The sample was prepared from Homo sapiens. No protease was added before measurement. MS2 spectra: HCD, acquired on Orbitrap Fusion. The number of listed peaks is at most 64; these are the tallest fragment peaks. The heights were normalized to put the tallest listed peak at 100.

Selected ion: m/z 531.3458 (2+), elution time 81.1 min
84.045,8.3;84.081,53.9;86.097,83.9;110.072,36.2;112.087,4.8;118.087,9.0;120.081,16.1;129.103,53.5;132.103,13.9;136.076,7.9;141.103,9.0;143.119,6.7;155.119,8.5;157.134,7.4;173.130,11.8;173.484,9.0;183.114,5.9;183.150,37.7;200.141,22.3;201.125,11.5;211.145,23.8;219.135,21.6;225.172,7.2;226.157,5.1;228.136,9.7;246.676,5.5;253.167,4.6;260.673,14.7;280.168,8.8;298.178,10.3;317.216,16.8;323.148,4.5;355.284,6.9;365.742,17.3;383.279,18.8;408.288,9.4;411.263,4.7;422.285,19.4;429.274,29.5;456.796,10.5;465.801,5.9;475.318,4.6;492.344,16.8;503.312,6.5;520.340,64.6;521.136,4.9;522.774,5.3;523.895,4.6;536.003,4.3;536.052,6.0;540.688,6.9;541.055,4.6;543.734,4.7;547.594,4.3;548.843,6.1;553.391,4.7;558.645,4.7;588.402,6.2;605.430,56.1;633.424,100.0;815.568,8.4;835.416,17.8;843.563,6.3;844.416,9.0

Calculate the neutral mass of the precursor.
1060.677 Da, from (m/z − 1.00728) × 2.

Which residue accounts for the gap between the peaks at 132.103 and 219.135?
Here the gap is 87.032, a match for serine (S) with its residue mass of 87.032.

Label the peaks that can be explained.
132.103 (y(1)) | 219.135 (y(2)) | 429.274 (y(4)) | 383.279 (b(3)) | 520.340 (b(4)) | 260.673 (b(4)²⁺) | 633.424 (b(5)) | 317.216 (b(5)²⁺) | 365.742 (b(6)²⁺) | 843.563 (b(7)) | 422.285 (b(7)²⁺) | 465.801 (b(8)²⁺) | 201.125 (y(2)-H2O) | 411.263 (y(4)-H2O) | 253.167 (b(2)-NH3) | 503.312 (b(4)-NH3) | 456.796 (b(8)-H2O²⁺) | 355.284 (a(3)) | 492.344 (a(4)) | 605.430 (a(5)) | 815.568 (a(7)) | 183.150 (LP-CO internal) | 211.145 (LP internal) | 280.168 (PLS-H2O internal) | 298.178 (PLS internal) | 86.097 (Imm-L/I) | 110.072 (Imm-H) | 112.087 (Imm-R-NH3)

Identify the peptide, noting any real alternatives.
1) RLLHLPLSL (0.99)

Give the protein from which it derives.
Leucine-rich repeat-containing protein 1 (LRRC1, Q9BTT6), residues 369 to 377.

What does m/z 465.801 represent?
That peak, m/z 465.801, is b(8)²⁺: the first 8 residues (RLLHLPLS), charge 2+.

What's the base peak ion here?
The identity of the m/z 633.424 peak is b(5): the first 5 residues (RLLHL), charge 1+.